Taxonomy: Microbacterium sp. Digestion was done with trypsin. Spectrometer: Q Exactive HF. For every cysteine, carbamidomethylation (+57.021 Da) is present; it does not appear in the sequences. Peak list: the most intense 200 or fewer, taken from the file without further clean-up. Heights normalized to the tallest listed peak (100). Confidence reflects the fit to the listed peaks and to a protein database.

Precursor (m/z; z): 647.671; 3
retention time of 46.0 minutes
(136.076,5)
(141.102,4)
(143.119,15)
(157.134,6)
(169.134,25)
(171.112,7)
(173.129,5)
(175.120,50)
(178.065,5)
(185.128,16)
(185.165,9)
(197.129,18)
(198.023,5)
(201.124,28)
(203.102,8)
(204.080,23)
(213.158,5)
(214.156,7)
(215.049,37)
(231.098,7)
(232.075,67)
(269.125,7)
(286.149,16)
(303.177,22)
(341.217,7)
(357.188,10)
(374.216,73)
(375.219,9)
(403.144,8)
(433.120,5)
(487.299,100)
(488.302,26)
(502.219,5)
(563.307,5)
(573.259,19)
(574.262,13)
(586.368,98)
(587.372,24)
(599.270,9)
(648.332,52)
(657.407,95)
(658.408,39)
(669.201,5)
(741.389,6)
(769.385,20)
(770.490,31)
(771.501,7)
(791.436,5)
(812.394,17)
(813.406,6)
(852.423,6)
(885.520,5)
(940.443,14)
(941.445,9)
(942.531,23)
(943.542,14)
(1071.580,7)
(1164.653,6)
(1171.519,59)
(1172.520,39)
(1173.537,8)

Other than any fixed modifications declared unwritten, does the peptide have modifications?
No, there is none to report.

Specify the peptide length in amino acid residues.
It has 18 residues.

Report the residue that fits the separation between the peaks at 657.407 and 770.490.
The spacing comes out at 113.083. That corresponds to leucine or isoleucine (L/I), residue mass 113.084.

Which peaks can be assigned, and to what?
y_1 (175.120), y_2 (303.177), y_3 (374.216), y_4 (487.299), y_5 (586.368), y_6 (657.407), y_7 (770.490), y_8 (885.520), y_9 (942.531), y_10 (1071.580), y_15^2 (791.436), b_2 (232.075), b_5 (573.259), b_7 (769.385), b_11 (1171.519), y_2-NH3 (286.149), y_3-NH3 (357.188), b_8-H2O (852.423), a_2 (204.080), a_7 (741.389), internal AV-CO (143.119), internal LA-CO (157.134), internal PV-CO (169.134), internal AV (171.112), internal VT-CO (173.129), internal LA (185.128), internal VL-CO (185.165), internal PV (197.129), internal VT (201.124), internal TE-CO (203.102), internal VL (213.158), internal TE (231.098), internal TEGD (403.144), internal CQGR (502.219), internal PVTEGD (599.270), y_3+i (375.219), y_4+i (488.302), b_5+i (574.262), y_5+i (587.372), y_6+i (658.408), y_7+i (771.501), y_9+i (943.542), b_11+i (1172.520)

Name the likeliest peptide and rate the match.
ACQGRPVTEGDLAVLAQR
Probability correct: 99%

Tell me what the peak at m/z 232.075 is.
The ion at m/z 232.075 is b_2, corresponding to the first 2 residues (AC), charge 1+.

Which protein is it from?
Transcriptional regulator NrdR (nrdR, A0ACD4BAF9, Microbacterium maritypicum), residues 70 to 87.